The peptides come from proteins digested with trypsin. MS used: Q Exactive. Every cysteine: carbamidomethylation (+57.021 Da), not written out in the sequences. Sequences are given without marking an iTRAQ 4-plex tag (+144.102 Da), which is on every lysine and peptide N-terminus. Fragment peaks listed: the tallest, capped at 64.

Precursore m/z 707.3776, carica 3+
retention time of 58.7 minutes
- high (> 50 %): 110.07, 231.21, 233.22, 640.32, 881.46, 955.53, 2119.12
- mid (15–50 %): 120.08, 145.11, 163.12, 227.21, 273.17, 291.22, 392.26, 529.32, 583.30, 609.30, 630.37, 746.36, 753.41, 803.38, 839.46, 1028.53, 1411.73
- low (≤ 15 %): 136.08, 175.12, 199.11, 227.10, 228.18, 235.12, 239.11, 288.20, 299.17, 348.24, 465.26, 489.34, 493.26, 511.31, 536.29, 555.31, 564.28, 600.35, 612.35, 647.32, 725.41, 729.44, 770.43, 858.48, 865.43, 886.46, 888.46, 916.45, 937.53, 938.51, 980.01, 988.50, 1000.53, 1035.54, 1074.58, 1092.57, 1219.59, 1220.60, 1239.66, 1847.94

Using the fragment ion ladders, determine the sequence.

The precursor ion at m/z 707.3776 carries charge 3+, so its neutral mass is 2119.111 Da.

With water plus a proton (19.018) as the starting point, the y ladder from the C-terminus reads:
y1 291.22: +272.20 = K(+144.10)
y2 392.26: +101.04 = T
y3 529.32: +137.06 = H
y4 630.37: +101.05 = T
y5 729.44: +99.07 = V
y6 858.48: +129.04 = E
y7 955.53: +97.05 = P
y9 1239.66: +284.13 = possibly F + H
Gap from the last y ion to MH+: 880.46 = a gap, not read here

Start at 1.007 (a proton) and follow the b series from the N-terminus:
b1 273.17: +272.16 = Q with the terminal +144.10
b3 583.30: +310.13 = possibly F + Y
b4 640.32: +57.02 = G
b5 753.41: +113.09 = L/I
b6 881.46: +128.05 = Q
b7 1028.53: +147.07 = F

b 1028.53 plus y 955.53 differs from the neutral mass plus two protons by 137.07 = H

Partial sequence: Q<310.13>GLQFHPEVTHTK. Mass does not tell L from I, so L stands for either.

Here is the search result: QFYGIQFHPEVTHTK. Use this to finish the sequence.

310.13: FY, 310.132 by calculation
The peptide's calculated mass is 2119.109 Da.

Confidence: 0.99
Peak labels:
291.22 → y(1)
392.26 → y(2)
529.32 → y(3)
630.37 → y(4)
729.44 → y(5)
858.48 → y(6)
955.53 → y(7)
1239.66 → y(9)
273.17 → b(1)
583.30 → b(3)
640.32 → b(4)
753.41 → b(5)
881.46 → b(6)
1028.53 → b(7)
511.31 → y(3)-18
612.35 → y(4)-18
937.53 → y(7)-18
938.51 → y(7)-17
1074.58 → y(8)-18
555.31 → a(3)
725.41 → a(5)
1000.53 → a(7)
199.11 → int(PE-28)
227.10 → int(PE)
235.12 → int(HP)
239.11 → int(TH)
299.17 → int(GIQ)
564.28 → int(PEVTH)
110.07 → Imm-H
120.08 → Imm-F
136.08 → Imm-Y
145.11 → cleaved tag